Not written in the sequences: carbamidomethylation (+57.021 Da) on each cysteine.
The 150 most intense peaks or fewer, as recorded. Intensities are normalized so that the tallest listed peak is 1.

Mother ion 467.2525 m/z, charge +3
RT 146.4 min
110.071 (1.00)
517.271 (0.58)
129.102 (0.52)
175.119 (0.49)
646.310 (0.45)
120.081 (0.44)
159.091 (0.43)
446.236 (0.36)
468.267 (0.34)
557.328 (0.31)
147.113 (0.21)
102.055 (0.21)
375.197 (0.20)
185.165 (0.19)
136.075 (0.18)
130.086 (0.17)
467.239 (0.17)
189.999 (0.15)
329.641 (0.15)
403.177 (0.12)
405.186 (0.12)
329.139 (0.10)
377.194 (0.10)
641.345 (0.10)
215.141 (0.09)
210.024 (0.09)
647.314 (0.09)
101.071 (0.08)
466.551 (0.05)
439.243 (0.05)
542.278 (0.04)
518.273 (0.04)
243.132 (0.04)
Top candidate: LVEEAVIEAAAER
P(correct): 99%
Runners-up: none
Elemental formula: C60H102N16O22
Backbone bonds with an ion: 7 of 12
Source protein: Heme iron utilization protein (PP_1358, Q88N58)
Protein's organism: Pseudomonas putida
Order taken from the database: L1-A5, A11-E12
Fragment assignments: 102.055 [imm E], 175.119 [y1], 185.165 [a2], 375.197 [y3], 446.236 [y4], 517.271 [y5], 518.273 [y5 isotope], 542.278 [b5], 641.345 [b6], 646.310 [y6], 647.314 [y6 isotope]

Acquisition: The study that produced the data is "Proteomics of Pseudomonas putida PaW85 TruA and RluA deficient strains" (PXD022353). The sample is from Pseudomonas putida KT2440. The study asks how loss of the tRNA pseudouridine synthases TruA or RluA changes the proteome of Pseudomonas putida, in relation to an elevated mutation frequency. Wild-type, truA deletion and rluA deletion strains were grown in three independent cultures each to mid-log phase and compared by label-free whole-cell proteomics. Recorded for this sample: strain: PaW85 (KT2440 isogenic); material: whole cells; genotype: wild type; medium: M9 glucose + casamino acids; time: mid-log phase. Protease: trypsin. The instrument was LTQ Orbitrap XL.